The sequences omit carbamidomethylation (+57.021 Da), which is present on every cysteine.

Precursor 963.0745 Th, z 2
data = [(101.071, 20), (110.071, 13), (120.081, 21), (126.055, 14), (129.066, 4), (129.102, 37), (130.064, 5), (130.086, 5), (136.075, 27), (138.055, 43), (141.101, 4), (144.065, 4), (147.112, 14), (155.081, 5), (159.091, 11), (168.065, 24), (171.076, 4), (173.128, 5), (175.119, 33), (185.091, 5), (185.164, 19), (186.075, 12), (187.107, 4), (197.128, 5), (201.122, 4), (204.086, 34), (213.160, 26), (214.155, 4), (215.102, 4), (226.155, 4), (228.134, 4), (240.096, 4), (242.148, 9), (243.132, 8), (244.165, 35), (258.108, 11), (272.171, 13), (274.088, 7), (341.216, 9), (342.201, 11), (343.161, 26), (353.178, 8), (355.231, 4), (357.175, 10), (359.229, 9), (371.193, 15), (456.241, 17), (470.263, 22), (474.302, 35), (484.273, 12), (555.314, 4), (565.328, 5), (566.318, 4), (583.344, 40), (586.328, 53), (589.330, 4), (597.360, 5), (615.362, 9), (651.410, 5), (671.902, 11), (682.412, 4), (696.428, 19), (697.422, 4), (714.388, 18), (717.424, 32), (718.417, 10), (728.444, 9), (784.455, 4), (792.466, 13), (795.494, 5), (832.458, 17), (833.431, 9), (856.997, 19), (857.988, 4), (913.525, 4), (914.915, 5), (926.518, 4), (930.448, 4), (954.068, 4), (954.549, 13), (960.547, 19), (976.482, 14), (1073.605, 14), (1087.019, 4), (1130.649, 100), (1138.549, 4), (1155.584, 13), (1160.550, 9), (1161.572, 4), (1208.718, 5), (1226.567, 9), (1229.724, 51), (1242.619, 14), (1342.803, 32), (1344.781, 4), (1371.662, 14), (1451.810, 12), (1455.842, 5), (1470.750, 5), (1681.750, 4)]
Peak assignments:
101.071	imm. Q
173.128	TV-CO internal
175.119	y1
185.164	a2
201.122	TV internal
213.160	b2
214.155	QL-CO internal
240.096	EQ-H2O internal
242.148	QL internal
243.132	IE internal
258.108	EQ internal
342.201	b3
353.178	IEQ-H2O internal
355.231	QLL internal
371.193	IEQ internal
470.263	b4
474.302	y4
484.273	IEQL internal
565.328	b5-H2O
566.318	b5-NH3
583.344	b5
589.330	y5
615.362	y11++
671.902	y12++
696.428	b6
717.424	y6
728.444	y13++
792.466	y14++
795.494	b7
832.458	y7
856.997	y15++
954.068	parent-H2O++
954.549	parent-NH3++
960.547	y8
1130.649	y10
1208.718	b11
1229.724	y11
1342.803	y12
Call: VIEQLLVGLKDKDTVVR
Conf.: very high
Modifications: none
Formula: C86H153N23O26
Share of listed intensity explained: 49%
Bonds covered: 12 of 16
Species: Homo sapiens

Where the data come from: Species of origin: Homo sapiens. Proteolysis: trypsin. Fragmentation by HCD.